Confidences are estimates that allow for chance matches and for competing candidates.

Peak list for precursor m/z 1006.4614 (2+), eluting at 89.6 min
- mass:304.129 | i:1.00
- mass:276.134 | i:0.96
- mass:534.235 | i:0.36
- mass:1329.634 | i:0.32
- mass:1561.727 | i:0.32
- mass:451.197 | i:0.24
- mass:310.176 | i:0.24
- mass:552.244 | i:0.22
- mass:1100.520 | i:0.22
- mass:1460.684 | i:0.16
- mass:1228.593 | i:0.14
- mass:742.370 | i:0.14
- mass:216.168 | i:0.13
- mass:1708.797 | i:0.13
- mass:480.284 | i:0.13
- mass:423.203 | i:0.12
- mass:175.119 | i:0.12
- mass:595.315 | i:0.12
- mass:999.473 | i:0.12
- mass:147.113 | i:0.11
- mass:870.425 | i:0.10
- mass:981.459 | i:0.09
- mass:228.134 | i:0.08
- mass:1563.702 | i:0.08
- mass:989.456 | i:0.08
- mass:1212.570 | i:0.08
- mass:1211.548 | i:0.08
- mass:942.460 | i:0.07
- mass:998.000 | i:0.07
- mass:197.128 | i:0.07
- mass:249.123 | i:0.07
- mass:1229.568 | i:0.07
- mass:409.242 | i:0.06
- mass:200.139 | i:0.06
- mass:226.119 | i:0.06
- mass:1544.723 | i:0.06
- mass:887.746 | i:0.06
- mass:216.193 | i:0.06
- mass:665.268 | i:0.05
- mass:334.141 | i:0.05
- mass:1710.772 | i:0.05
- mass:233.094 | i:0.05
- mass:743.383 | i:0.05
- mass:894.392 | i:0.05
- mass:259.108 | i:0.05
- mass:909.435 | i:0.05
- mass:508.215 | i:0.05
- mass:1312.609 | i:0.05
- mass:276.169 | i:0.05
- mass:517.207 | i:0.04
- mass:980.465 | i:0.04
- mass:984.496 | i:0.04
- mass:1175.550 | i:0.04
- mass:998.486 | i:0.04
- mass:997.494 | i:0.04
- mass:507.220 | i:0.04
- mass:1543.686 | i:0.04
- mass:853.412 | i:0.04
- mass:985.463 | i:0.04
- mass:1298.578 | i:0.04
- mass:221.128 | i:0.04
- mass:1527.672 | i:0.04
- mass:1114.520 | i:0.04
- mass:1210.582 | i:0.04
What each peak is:
147.113	y1 +K
310.176	y2 +Y
409.242	y3 +V
480.284	y4 +A
595.315	y5 +D
742.370	y6 +F
870.425	y7 +Q
999.473	y8 +E
1100.520	y9 +T
1228.593	y10 +Q
1329.634	y11 +T
1460.684	y12 +M
1561.727	y13 +T
1708.797	y14 +F
304.129	b2 +[Delta:H(2)C(2)]-NY
451.197	b3 +F
552.244	b4 +T
853.412	y7-NH3
981.459	y8-H2O
1210.582	y10-H2O
1211.548	y10-NH3
1312.609	y11-NH3
1543.686	y13-H2O
1544.723	y13-NH3
534.235	b4-H2O
665.268	b5-H2O
894.392	b7-H2O
276.134	a2
423.203	a3
221.128	internal-FT-CO
233.094	internal-TM
249.123	internal-FT
334.141	internal-TMT
Hits:
#1 [Delta:H(2)C(2)]-NYFTMTQTEQFDAVYK - probable
Modified residues: an acetaldehyde adduct on the N-terminus; Precursor mass error: +2.4 ppm; Cleavages seen: 14 of 15; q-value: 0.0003; From protein: Sulfotransferase 1B1 (Sult1b1, Q9QWG7); Location: 267-282; Species: Mus musculus; Precursor neutral mass: 2010.908 Da; Residues whose order the peaks leave open: N1-Y2

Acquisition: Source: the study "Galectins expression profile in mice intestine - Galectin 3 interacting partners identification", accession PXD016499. This sample is of Mus musculus origin. Jejunum enterocyte lysates (Triton X-100/NP40); lactose-agarose pull-down with on-bead trypsin/LysC digestion, or Gal3-His Ni-NTA pull-down, SDS-PAGE band, in-gel digestion, StageTip desalting; nanoLC-MS/MS on Q Exactive HF-X or Orbitrap Fusion. Sample conditions: strain: C57BL/6; material: jejunum enterocytes. The protease used was trypsin. The technique used to fragment the peptides was HCD.